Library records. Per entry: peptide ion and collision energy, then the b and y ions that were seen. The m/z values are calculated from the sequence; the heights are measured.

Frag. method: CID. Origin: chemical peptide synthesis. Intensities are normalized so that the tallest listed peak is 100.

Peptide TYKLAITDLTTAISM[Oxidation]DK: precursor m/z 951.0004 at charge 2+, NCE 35
| 393.213 | 5 | b3
| 409.175 | 4 | y3
| 496.207 | 32 | y4
| 506.297 | 25 | b4
| 510.292 | 2 | b9^2
| 560.816 | 2 | b10^2
| 577.334 | 25 | b5
| 609.291 | 11 | y5
| 611.340 | 2 | b11^2
| 646.858 | 4 | b12^2
| 662.837 | 7 | y12^2
| 680.328 | 18 | y6
| 690.419 | 48 | b6
| 698.355 | 4 | y13^2
| 703.401 | 2 | b13^2
| 746.917 | 4 | b14^2
| 754.897 | 4 | y14^2
| 781.376 | 23 | y7
| 791.466 | 23 | b7
| 818.945 | 38 | y15^2
| 820.434 | 7 | b15^2
| 877.948 | 11 | b16^2
| 882.424 | 32 | y8
| 900.477 | 14 | y16^2
| 906.493 | 36 | b8
| 995.508 | 29 | y9
| 1019.577 | 20 | b9
| 1110.535 | 41 | y10
| 1120.625 | 18 | b10
| 1211.582 | 100 | y11
| 1221.672 | 11 | b11
| 1292.710 | 14 | b12
| 1324.667 | 52 | y12
| 1395.704 | 55 | y13
| 1405.794 | 38 | b13
| 1492.826 | 4 | b14
| 1508.788 | 30 | y14
| 1639.861 | 5 | b15
| 1754.888 | 4 | b16

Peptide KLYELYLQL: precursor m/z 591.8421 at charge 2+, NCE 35
| 242.186 | 38 | b2
| 260.160 | 23 | y2
| 373.245 | 27 | y3
| 405.250 | 27 | b3
| 405.723 | 6 | b6^2
| 462.265 | 44 | b7^2
| 526.295 | 100 | b8^2
| 534.292 | 21 | b4
| 536.308 | 55 | y4
| 647.376 | 86 | b5
| 649.392 | 12 | y5
| 778.435 | 8 | y6
| 810.440 | 84 | b6
| 923.524 | 65 | b7
| 941.498 | 5 | y7
| 1051.582 | 42 | b8

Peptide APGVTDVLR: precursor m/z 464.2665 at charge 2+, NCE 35
| 169.097 | 6 | b2
| 175.119 | 2 | y1
| 226.119 | 5 | b3
| 288.203 | 2 | y2
| 325.187 | 20 | b4
| 351.711 | 2 | y6^2
| 387.271 | 7 | y3
| 426.235 | 2 | b5
| 428.748 | 100 | y8^2
| 502.298 | 8 | y4
| 541.262 | 3 | b6
| 603.346 | 59 | y5
| 702.414 | 58 | y6
| 753.414 | 1 | b8
| 759.436 | 39 | y7
| 856.489 | 1 | y8

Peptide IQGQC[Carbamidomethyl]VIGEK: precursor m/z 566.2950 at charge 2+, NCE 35
| 242.150 | 20 | b2
| 299.171 | 2 | b3
| 333.177 | 13 | y3
| 427.230 | 2 | b4
| 446.261 | 7 | y4
| 509.753 | 18 | y9^2
| 545.329 | 2 | y5
| 686.329 | 3 | b6
| 705.360 | 10 | y6
| 799.413 | 6 | b7
| 833.419 | 4 | y7
| 890.440 | 100 | y8
| 985.477 | 4 | b9
| 1018.499 | 1 | y9

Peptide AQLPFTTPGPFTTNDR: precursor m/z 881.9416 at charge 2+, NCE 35
| 313.187 | 3 | b3
| 502.743 | 2 | y9^2
| 505.237 | 3 | y4
| 557.308 | 2 | b5
| 606.284 | 3 | y5
| 658.356 | 6 | b6
| 725.852 | 68 | y13^2
| 759.404 | 30 | b7
| 782.394 | 54 | y14^2
| 846.423 | 1 | y15^2
| 850.405 | 7 | y7
| 907.427 | 3 | y8
| 913.478 | 1 | b9
| 1004.480 | 100 | y9
| 1105.527 | 21 | y10
| 1157.599 | 2 | b11
| 1206.575 | 11 | y11
| 1258.647 | 2 | b12
| 1353.643 | 2 | y12
| 1450.696 | 23 | y13
| 1563.780 | 2 | y14
| 1588.764 | 1 | b15

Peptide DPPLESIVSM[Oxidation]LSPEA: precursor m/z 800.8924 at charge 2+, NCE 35
| 316.150 | 41 | y3
| 403.182 | 14 | y4
| 423.224 | 2 | b4
| 516.266 | 3 | y5
| 552.266 | 4 | b5
| 639.298 | 2 | b6
| 663.302 | 4 | y6
| 750.334 | 30 | y7
| 752.383 | 9 | b7
| 849.402 | 11 | y8
| 851.451 | 38 | b8
| 938.483 | 4 | b9
| 962.486 | 2 | y9
| 1049.518 | 5 | y10
| 1085.518 | 6 | b10
| 1178.561 | 3 | y11
| 1198.602 | 27 | b11
| 1285.634 | 100 | b12

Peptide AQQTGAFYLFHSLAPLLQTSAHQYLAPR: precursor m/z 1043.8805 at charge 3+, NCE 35
| 328.162 | 1 | b3
| 343.209 | 9 | y3
| 429.209 | 3 | b4
| 442.741 | 6 | y7^2
| 456.293 | 5 | y4
| 478.259 | 1 | y8^2
| 486.231 | 3 | b5
| 521.775 | 5 | y9^2
| 557.268 | 4 | b6
| 572.299 | 5 | y10^2
| 619.356 | 20 | y5
| 636.328 | 4 | y11^2
| 692.870 | 12 | y12^2
| 704.336 | 5 | b7
| 732.867 | 1 | b13^2
| 747.415 | 22 | y6
| 749.412 | 6 | y13^2
| 768.386 | 4 | b14^2
| 797.939 | 73 | y14^2
| 816.912 | 3 | b15^2
| 833.457 | 27 | y15^2
| 867.400 | 7 | b8
| 873.454 | 7 | b16^2
| 884.474 | 34 | y7
| 889.999 | 9 | y16^2
| 929.996 | 10 | b17^2
| 933.515 | 39 | y17^2
| 955.511 | 19 | y8
| 980.484 | 10 | b9
| 994.025 | 3 | b18^2
| 1002.045 | 68 | y18^2
| 1075.579 | 60 | y19^2
| 1088.065 | 2 | b20^2
| 1123.584 | 6 | b21^2
| 1127.552 | 8 | b10
| 1132.121 | 57 | y20^2
| 1143.591 | 37 | y10
| 1192.113 | 19 | b22^2
| 1213.653 | 87 | y21^2
| 1256.143 | 10 | b23^2
| 1264.611 | 17 | b11
| 1271.649 | 32 | y11
| 1287.187 | 90 | y22^2
| 1322.705 | 35 | y23^2
| 1337.674 | 14 | b24^2
| 1351.643 | 100 | b12
| 1384.733 | 15 | y12
| 1394.216 | 20 | b25^2
| 1401.740 | 84 | y25^2
| 1429.735 | 40 | b26^2
| 1464.727 | 13 | b13
| 1465.769 | 53 | y26^2
| 1478.261 | 1 | b27^2
| 1497.817 | 3 | y13
| 1535.764 | 46 | b14
| 1594.870 | 35 | y14
| 1632.817 | 1 | b15
| 1665.907 | 8 | y15
| 1745.901 | 3 | b16
| 1778.991 | 2 | y16
| 1858.985 | 2 | b17
| 1866.023 | 3 | y17
| 1987.044 | 1 | b18

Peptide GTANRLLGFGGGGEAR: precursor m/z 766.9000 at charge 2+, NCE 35
| 246.156 | 35 | y2
| 392.227 | 2 | b8^2
| 432.220 | 2 | y4
| 465.761 | 2 | b9^2
| 489.242 | 4 | y5
| 500.258 | 17 | b5
| 517.275 | 1 | y11^2
| 522.783 | 1 | b11^2
| 546.263 | 7 | y6
| 551.294 | 5 | b12^2
| 579.804 | 5 | b13^2
| 595.325 | 10 | y12^2
| 603.284 | 25 | y7
| 613.342 | 9 | b6
| 644.326 | 21 | b14^2
| 652.347 | 8 | y13^2
| 679.844 | 3 | b15^2
| 687.865 | 6 | y14^2
| 726.426 | 28 | b7
| 738.389 | 17 | y15^2
| 750.353 | 23 | y8
| 783.447 | 7 | b8
| 807.374 | 70 | y9
| 920.458 | 44 | y10
| 930.516 | 20 | b9
| 987.537 | 9 | b10
| 1033.542 | 49 | y11
| 1044.558 | 8 | b11
| 1101.580 | 6 | b12
| 1158.601 | 7 | b13
| 1287.644 | 100 | b14
| 1358.681 | 20 | b15

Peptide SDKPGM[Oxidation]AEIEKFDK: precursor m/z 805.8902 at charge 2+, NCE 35
| 262.140 | 3 | y2
| 331.161 | 2 | b3
| 409.208 | 11 | y3
| 428.214 | 2 | b4
| 485.235 | 7 | b5
| 537.303 | 10 | y4
| 563.776 | 2 | y9^2
| 592.287 | 1 | y10^2
| 601.790 | 2 | b11^2
| 632.271 | 6 | b6
| 640.813 | 23 | y11^2
| 666.346 | 8 | y5
| 675.324 | 6 | b12^2
| 703.308 | 3 | b7
| 704.861 | 100 | y12^2
| 732.837 | 66 | b13^2
| 762.374 | 7 | y13^2
| 779.430 | 11 | y6
| 832.351 | 4 | b8
| 908.472 | 5 | y7
| 945.435 | 4 | b9
| 979.509 | 7 | y8
| 1074.477 | 13 | b10
| 1126.545 | 4 | y9
| 1183.566 | 4 | y10
| 1202.572 | 7 | b11
| 1280.619 | 54 | y11
| 1349.641 | 3 | b12
| 1464.667 | 4 | b13